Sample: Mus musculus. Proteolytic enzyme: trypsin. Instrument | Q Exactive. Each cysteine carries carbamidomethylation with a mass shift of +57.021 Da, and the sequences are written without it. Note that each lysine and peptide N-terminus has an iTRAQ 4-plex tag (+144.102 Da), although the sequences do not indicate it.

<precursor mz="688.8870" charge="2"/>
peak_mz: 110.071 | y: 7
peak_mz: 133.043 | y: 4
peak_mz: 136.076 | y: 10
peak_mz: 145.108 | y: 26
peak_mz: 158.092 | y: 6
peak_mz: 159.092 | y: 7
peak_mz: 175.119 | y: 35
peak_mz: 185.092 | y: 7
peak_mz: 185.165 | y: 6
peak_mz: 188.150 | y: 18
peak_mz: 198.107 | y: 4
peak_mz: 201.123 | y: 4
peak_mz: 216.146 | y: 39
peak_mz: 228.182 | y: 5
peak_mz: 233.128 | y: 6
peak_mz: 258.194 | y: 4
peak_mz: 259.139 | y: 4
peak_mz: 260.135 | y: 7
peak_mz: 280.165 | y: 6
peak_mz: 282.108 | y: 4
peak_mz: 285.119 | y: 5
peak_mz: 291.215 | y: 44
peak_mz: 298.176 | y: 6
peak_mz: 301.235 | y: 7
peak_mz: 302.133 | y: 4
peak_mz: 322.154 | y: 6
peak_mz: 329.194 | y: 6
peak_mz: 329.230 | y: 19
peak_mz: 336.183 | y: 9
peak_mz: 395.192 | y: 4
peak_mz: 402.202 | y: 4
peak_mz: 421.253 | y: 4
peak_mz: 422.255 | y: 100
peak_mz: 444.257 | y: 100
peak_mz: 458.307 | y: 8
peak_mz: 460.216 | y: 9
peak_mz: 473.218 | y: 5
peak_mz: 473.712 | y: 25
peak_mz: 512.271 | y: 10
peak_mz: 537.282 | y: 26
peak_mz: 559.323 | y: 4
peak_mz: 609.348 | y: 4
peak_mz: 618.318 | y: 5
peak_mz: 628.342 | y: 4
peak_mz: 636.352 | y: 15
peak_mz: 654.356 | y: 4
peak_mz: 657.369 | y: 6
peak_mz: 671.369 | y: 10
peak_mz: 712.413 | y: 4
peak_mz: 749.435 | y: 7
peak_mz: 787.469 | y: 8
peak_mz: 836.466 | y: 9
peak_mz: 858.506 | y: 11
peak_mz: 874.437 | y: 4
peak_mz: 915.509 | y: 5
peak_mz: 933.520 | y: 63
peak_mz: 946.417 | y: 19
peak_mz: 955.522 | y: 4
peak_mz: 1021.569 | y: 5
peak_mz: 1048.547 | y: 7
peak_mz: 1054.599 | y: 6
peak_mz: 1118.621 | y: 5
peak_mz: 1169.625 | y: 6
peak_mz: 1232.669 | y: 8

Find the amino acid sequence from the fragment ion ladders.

The uncharged mass of the precursor at m/z 688.8870 (2+) is 1375.759 Da.

y ladder as read from the C-terminus, with water plus a proton (19.018) as the base:
y1 291.215: +272.197 = K(+144.10)
y2 422.255: +131.040 = M
y3 537.282: +115.027 = D
y4 636.352: +99.070 = V
y5 749.435: +113.083 = L/I
y6 836.466: +87.031 = S
y7 933.520: +97.054 = P
y8 1048.547: +115.027 = D
Intact peptide (MH+) less the final y ion: 328.22 = a gap, perhaps A + L/I, after taking off the terminal +144.10

b ions in order from the N-terminus, measured from a proton (1.007):
b1 216.146: +215.139 = A with the terminal +144.10
b2 329.230: +113.084 = L/I
b3 444.257: +115.027 = D
b5 628.342: +184.085 = a gap, perhaps P + S
b ion 955.522: +327.180 = residues not identified by this step
From the last b ion to the whole peptide (MH+, less water): 403.23 = a gap, perhaps K(+144.10) + M

AIDPSLVDMK matches; calculated mass 1375.762 Da. The masses do not tell L from I, so that choice is not read from the ladders.

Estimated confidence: 99%
Fragment matches: intact tag 145.108, internal PS 185.092, a(1) 188.150, internal SL 201.123, b(1) 216.146, internal PSL-H2O 280.165, y(1) 291.215, internal PSL 298.176, a(2) 301.235, b(2) 329.230, y(2) 422.255, b(3) 444.257, internal PSLVD 512.271, y(3) 537.282, b(5) 628.342, y(4) 636.352, y(5) 749.435, y(6) 836.466, y(7)-H2O 915.509, y(7) 933.520, b(8) 955.522, y(8) 1048.547